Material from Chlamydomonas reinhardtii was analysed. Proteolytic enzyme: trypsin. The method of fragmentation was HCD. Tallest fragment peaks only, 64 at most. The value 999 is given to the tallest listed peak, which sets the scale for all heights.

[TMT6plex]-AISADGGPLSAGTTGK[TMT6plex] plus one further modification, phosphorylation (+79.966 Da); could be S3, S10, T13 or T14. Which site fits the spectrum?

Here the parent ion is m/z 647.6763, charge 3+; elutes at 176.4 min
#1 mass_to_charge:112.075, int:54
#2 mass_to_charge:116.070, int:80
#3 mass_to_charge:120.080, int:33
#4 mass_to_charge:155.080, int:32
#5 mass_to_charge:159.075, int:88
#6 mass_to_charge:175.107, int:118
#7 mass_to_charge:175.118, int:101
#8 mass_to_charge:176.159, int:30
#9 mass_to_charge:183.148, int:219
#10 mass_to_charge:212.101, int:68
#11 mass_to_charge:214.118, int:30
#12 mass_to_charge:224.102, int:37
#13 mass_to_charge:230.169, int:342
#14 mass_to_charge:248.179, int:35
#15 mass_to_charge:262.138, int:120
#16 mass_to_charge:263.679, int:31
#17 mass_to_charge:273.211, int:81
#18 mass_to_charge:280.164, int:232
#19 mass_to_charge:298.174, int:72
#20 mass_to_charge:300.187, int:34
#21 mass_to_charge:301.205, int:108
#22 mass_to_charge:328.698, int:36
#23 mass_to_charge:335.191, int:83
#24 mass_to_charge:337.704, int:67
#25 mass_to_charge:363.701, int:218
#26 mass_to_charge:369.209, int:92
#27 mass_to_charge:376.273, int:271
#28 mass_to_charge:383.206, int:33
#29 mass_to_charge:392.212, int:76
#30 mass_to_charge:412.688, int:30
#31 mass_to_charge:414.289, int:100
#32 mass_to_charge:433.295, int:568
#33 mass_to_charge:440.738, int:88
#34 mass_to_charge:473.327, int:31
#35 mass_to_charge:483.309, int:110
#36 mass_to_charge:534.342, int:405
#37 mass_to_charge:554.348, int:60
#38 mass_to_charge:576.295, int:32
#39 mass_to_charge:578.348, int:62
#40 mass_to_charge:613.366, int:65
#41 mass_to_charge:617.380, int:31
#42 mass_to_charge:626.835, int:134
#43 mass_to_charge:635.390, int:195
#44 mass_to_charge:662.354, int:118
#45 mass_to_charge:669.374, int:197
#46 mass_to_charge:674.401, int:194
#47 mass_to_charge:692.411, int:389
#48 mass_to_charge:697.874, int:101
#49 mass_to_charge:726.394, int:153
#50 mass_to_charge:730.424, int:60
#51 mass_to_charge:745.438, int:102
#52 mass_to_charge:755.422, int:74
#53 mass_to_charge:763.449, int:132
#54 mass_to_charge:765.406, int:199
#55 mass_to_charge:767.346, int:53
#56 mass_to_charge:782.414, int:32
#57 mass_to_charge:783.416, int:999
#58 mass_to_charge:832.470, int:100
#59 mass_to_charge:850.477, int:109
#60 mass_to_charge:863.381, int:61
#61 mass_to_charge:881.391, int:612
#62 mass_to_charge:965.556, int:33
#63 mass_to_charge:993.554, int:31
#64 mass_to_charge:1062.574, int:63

Site assignment: S3 ([TMT6plex]-AIS[Phospho]ADGGPLSAGTTGK[TMT6plex]). The ion evidence from b5 at 767.346, y7 at 850.477 and b7 at 881.391 matches a modified S3 and not a modification on S10. A modification at S3 accounts for y4 at 635.390, y5 at 692.411 and b7 at 881.391, whereas one at T13 does not. Placement on S3 fits y3 at 534.342, y5 at 692.411 and b7 at 881.391; placement on T14 does not.

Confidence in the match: very high, 99%
Labelled peaks:
ion	m/z
y1	376.273
y2	433.295
y3	534.342
y4	635.390
y5	692.411
y6	763.449
y7	850.477
b1	301.205
b2	414.289
b5	767.346
b7	881.391
y4-18	617.380
y5-18	674.401
y5-18(2+)	337.704
y6-18	745.438
y7-18	832.470
b3-98	483.309
b4-98	554.348
b5-98	669.374
b6-98	726.394
b7-98	783.416
b7-18	863.381
b9-98	993.554
a1	273.211
int(GP)	155.080
int(SA)	159.075
int(GGP)	212.101
int(PLS-18)	280.164
int(PLS)	298.174
int(PLSA)	369.209
whole tag	230.169